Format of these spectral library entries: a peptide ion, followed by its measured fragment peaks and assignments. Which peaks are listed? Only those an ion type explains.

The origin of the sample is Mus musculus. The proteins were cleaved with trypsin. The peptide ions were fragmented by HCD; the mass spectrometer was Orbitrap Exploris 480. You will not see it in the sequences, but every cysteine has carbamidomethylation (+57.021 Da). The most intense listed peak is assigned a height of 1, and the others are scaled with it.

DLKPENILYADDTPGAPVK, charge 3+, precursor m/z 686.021
<pre>
129.102|0.91 = y1-H2O
130.086|0.11 = y1-NH3
136.076|1.00 = imm Y
147.113|0.26 = y1
201.123|0.44 = a2
226.118|0.11 = int. PGA
229.118|0.24 = b2
341.143|0.13 = int. PEN
343.235|0.44 = y3
454.226|0.17 = int. PENI
568.345|0.58 = y6
669.394|0.23 = y7
697.349|0.40 = b6
784.425|0.12 = y8
810.436|0.48 = b7
899.446|0.26 = y9
923.520|0.18 = b8
970.482|0.27 = y10
1133.547|0.20 = y11
</pre>
Assignment confidence: 99%

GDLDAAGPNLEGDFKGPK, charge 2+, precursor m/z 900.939
<pre>
129.102|0.23 = y1-H2O
147.113|0.09 = y1
173.055|0.09 = b2
187.071|0.14 = int. DA
212.103|0.09 = int. PN
229.119|0.23 = int. DL
244.165|0.11 = y2
258.108|0.10 = int. DAA
258.145|0.08 = a3
269.124|0.08 = int. GPN
286.139|0.14 = b3
300.154|0.13 = int. LDA
301.187|0.38 = y3
315.129|0.12 = int. DAAG
325.187|0.08 = int. PNL
382.211|0.07 = int. GPNL
401.166|0.25 = b4
429.282|0.19 = y4
444.209|0.11 = a5
472.202|0.27 = b5
543.238|0.12 = b6
576.350|0.35 = y5
600.264|0.08 = b7
601.315|0.20 = y11^2
629.824|0.23 = y12^2
665.344|0.11 = y13^2
691.373|0.08 = y6
700.860|0.07 = y14^2
701.363|0.09 = y14^2+i
748.397|0.46 = y7
859.428|0.08 = y8-H2O
877.440|0.42 = y8
892.426|0.08 = prec-NH3^2
990.524|0.24 = y9
1104.566|0.12 = y10
1201.620|0.65 = y11
1241.618|0.10 = y12-NH3
1258.642|1.00 = y12
1329.676|0.40 = y13
1400.713|0.11 = y14
1515.751|0.07 = y15
</pre>
Assignment confidence: 99%

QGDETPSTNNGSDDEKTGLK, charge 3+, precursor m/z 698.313
<pre>
129.102|0.75 = y1-H2O
130.086|0.25 = y1-NH3
147.113|0.40 = y1
167.081|0.16 = int. PS-H2O
169.061|0.16 = b2-NH3
185.091|0.20 = int. PS
186.087|0.12 = b2
245.076|0.39 = int. DE
283.103|0.17 = b3-H2O
284.087|0.42 = b3-NH3
317.217|0.24 = y3
328.114|0.12 = int. DET-H2O
346.123|0.13 = int. DET
400.185|0.13 = int. PSTN
412.145|0.20 = b4-H2O
413.129|0.21 = b4-NH3
418.266|0.39 = y4
513.192|0.39 = b5-H2O
514.174|0.30 = b5-NH3
525.266|0.12 = y10^2
531.202|0.13 = b5
546.358|0.19 = y5
639.298|0.10 = y12^2
675.406|0.23 = y6
681.315|0.26 = y13-NH3^2
689.831|0.35 = y13^2
724.832|0.13 = y14-NH3^2
733.337|0.19 = y14^2
772.870|0.13 = y15-H2O^2
773.355|0.51 = y15-NH3^2
781.867|1.00 = y15^2
790.428|0.31 = y7
832.388|0.16 = y16^2
905.457|0.29 = y8
992.492|0.24 = y9
1049.509|0.53 = y10
1146.526|0.12 = y11-NH3
1163.553|0.25 = y11
1277.594|0.16 = y12
</pre>
Assignment confidence: 99%